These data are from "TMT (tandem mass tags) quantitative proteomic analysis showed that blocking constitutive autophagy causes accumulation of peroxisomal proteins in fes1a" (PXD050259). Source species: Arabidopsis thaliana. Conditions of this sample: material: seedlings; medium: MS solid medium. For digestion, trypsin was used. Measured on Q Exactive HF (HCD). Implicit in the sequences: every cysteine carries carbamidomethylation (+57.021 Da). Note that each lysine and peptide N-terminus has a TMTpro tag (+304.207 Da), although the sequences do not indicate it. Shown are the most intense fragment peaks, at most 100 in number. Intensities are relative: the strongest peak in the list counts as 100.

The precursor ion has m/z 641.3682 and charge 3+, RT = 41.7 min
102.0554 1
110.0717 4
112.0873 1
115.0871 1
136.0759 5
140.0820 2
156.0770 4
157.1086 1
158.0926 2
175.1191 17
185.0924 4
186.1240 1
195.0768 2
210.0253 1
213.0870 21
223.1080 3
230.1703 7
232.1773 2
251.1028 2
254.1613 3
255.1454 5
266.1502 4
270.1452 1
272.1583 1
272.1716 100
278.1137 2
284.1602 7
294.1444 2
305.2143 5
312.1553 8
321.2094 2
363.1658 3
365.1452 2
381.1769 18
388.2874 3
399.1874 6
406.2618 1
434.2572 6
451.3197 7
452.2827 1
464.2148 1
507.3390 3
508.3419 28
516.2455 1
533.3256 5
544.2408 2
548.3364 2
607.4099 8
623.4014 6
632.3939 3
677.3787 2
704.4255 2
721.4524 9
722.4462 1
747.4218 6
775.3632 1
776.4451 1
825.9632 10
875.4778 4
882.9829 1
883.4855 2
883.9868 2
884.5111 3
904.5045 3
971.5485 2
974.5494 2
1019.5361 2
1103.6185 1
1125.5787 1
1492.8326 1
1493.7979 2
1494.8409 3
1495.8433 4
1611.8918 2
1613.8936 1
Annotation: y1 175.1191; y2 272.1716; b1 434.2572; b2 533.3256; b3 632.3939; b4 747.4218; b5 875.4778; b6 974.5494; b9 2+ 825.9632; y1-H2O 157.1086; y1-NH3 158.0926; y2-H2O 254.1613; y2-NH3 255.1454; a1 406.2618; int(DP-CO) 185.0924; int(DP) 213.0870; int(KD) 548.3364; int(EKD) 677.3787; int(VEKD) 776.4451; imm E 102.0554; imm R-NH3 112.0873; cleaved tag 305.2143
First choice: EVVDQVEKDPR 99%
Modifications: only the fixed ones | Explained intensity: 51% | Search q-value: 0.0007 | Species: Arabidopsis thaliana | Measured neutral mass: 1921.083 Da | Order taken from the database: E7-D9